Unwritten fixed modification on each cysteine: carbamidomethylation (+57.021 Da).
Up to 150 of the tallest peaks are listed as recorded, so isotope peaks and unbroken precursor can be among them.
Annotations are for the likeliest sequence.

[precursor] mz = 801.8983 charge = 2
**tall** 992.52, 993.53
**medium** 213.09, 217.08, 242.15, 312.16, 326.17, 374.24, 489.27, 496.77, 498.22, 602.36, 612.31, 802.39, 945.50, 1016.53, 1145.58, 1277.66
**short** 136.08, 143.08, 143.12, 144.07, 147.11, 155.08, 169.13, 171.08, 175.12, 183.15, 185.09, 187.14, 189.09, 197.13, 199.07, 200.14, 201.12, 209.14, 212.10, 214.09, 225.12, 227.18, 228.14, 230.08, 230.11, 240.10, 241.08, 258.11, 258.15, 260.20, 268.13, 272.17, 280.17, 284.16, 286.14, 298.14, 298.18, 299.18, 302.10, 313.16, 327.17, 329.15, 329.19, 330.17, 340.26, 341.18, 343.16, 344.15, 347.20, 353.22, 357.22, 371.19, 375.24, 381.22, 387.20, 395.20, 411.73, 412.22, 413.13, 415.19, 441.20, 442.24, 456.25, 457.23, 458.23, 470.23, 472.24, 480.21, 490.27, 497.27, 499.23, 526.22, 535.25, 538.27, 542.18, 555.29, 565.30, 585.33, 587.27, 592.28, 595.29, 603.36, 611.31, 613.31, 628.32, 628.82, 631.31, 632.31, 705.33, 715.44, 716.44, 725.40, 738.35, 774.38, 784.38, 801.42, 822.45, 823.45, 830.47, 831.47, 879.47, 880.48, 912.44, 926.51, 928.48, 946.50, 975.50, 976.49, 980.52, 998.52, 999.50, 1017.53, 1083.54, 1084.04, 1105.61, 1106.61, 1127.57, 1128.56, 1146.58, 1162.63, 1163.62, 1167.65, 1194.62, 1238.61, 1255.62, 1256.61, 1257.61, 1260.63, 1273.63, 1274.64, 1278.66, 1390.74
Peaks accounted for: 147.11 is y1 | 260.20 is y2 | 374.24 is y3 | 489.27 is y4 | 602.36 is y5 | 715.44 is y6 | 830.47 is y7 | 945.50 is y8 | 1016.53 is y9 | 1145.58 is y10 | 1273.63 is y11 | 217.08 is b2 | 330.17 is b3 | 458.23 is b4 | 587.27 is b5 | 357.22 is y3-17 | 472.24 is y4-17 | 585.33 is y5-17 | 928.48 is y8-17 | 998.52 is y9-18 | 999.50 is y9-17 | 1127.57 is y10-18 | 1255.62 is y11-18 | 1256.61 is y11-17 | 628.32 is y11-18(2+) | 199.07 is b2-18 | 312.16 is b3-18 | 441.20 is b4-17 | 189.09 is a2 | 302.10 is internal AN[Deamidated]D | 329.15 is internal QEA | 343.16 is internal LN[Deamidated]N | 344.15 is internal N[Deamidated]DI | 371.19 is internal LQE | 415.19 is internal AN[Deamidated]DI | 456.25 is internal ILN[Deamidated]N | 457.23 is internal N[Deamidated]DIL | 313.16 is b3-18+i | 490.27 is y4+i | 603.36 is y5+i | 628.82 is y11-18(2+)+i | 716.44 is y6+i | 831.47 is y7+i | 946.50 is y8+i | 1017.53 is y9+i | 1128.56 is y10-18+i | 1146.58 is y10+i | 1257.61 is y11-17+i | 1274.64 is y11+i
Call: DTLQEAN[Deamidated]DILN[Deamidated]NLK
Certainty: 98%
Other candidates: none in contention
Theoretical neutral mass: 1601.7784 Da | Precursor mass error: +2.2 ppm | Share of listed intensity explained: 34% | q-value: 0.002 | Residues the ladder does not order: D1-T2

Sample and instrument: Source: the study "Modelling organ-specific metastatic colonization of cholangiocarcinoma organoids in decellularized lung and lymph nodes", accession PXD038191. Taxon: Homo sapiens. Experimental condition: material: decellularized lung tissue. Peptides were produced with trypsin as the protease. Spectra were acquired by HCD fragmentation; the instrument was Orbitrap Fusion Lumos.